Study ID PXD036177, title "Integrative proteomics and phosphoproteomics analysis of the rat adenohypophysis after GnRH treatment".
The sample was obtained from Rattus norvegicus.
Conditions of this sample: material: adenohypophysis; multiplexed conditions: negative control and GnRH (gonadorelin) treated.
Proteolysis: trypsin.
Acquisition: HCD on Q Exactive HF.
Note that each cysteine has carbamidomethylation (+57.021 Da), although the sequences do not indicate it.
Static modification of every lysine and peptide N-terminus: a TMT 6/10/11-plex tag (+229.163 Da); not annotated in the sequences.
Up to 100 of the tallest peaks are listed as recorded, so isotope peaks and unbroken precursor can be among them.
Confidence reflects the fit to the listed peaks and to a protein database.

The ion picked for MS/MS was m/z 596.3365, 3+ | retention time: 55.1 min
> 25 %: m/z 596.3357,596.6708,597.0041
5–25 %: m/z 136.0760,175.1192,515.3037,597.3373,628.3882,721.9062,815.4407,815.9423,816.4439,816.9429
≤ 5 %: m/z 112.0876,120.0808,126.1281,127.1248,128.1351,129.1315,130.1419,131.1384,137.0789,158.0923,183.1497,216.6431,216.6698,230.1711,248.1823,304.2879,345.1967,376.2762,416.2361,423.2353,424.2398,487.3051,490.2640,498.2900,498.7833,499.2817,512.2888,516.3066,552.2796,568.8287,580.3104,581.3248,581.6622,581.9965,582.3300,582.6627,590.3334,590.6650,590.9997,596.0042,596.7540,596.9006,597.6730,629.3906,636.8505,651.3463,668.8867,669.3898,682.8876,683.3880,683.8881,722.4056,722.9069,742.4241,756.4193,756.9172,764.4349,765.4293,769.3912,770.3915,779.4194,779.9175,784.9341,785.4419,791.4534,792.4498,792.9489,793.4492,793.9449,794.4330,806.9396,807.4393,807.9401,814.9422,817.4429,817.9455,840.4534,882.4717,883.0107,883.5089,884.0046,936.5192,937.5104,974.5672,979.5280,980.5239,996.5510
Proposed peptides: unknown